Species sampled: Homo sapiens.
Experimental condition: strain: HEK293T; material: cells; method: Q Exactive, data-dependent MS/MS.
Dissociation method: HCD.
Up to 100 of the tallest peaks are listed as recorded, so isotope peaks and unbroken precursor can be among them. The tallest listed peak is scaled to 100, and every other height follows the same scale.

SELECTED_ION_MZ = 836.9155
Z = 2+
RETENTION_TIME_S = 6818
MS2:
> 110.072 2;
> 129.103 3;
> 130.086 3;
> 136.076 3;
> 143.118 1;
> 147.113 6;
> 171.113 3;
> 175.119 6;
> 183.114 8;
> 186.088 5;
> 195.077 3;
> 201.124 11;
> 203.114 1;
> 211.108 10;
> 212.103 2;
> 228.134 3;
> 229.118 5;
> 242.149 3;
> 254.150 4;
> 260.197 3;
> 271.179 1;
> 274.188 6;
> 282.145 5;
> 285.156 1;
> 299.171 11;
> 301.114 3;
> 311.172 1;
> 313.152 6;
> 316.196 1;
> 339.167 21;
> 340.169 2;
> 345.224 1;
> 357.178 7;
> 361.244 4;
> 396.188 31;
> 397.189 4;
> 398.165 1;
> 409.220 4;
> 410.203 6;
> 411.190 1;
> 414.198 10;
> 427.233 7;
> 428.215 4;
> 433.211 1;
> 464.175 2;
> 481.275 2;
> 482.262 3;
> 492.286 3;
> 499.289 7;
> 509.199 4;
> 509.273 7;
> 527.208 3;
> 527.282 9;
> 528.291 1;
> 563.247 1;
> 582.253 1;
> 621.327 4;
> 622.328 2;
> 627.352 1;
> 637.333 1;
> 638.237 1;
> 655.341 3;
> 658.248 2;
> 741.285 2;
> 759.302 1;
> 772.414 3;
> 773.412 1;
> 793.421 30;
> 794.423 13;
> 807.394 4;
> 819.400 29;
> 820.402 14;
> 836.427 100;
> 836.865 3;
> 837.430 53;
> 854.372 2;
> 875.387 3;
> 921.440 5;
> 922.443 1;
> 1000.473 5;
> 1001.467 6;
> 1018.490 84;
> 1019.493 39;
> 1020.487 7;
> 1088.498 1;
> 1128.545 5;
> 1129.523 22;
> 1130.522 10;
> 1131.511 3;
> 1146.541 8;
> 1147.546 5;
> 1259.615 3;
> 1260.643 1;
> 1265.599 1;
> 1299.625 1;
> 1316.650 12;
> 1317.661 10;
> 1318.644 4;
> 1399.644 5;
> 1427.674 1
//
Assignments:
129.103	y1-18
130.086	y1-17
143.118	int. GL-28
147.113	y1
171.113	int. GL
186.088	int. QG
201.124	a2
211.108	b2-18
212.103	int. PN
228.134	int. VQ
229.118	b2
242.149	int. LQ
260.197	y2
285.156	int. VQG
299.171	int. QGL
301.114	int. NGE
339.167	b3-18
340.169	b3-18 isotope
357.178	b3
361.244	y3
396.188	b4-18
397.189	b4-18 isotope
398.165	int. PNGE
414.198	b4
427.233	int. QGLQ
492.286	y4
499.289	a5
509.273	b5-18
527.208	int. PNGEE
527.282	b5
621.327	y5
622.328	y5 isotope
637.333	b6-18
655.341	b6
658.248	int. PNGEEM
807.394	y7
921.440	y8
922.443	y8 isotope
1000.473	y9-18
1001.467	y9-17
1018.490	y9
1019.493	y9 isotope
1020.487	y9 2nd isotope
1128.545	y10-18
1129.523	y10-17
1130.522	y10-17 isotope
1146.541	y10
1147.546	y10 isotope
1299.625	y12-17
1316.650	y12
1317.661	y12 isotope
1427.674	y13-17
Best hit: EVQGLQPNGEEMTLK
Certainty: 99%
Also possible: none in contention
PTMs: none
Monoisotopic mass: 1671.8138 Da
Precursor error: +1.6 ppm
Matched intensity: 55%
Organism: Homo sapiens